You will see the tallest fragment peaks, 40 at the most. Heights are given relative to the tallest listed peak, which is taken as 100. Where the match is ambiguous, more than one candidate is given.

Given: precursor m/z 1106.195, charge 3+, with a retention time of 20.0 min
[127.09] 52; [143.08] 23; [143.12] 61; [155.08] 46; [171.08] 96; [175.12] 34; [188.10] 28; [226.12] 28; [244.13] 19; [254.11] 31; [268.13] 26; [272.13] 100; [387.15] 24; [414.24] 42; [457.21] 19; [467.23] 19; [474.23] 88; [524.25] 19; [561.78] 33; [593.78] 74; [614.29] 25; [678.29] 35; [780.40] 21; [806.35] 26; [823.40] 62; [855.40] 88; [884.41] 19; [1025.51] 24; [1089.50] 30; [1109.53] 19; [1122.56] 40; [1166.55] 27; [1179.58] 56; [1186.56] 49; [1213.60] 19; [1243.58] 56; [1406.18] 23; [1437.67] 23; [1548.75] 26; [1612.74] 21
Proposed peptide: no confident match
Measured neutral mass: 3315.563 Da

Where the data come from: The material is from Homo sapiens. Conditions of this sample: material: articular cartilage; extract: superficial zone. Cleaved with trypsin. For these measurements the instrument was Q Exactive.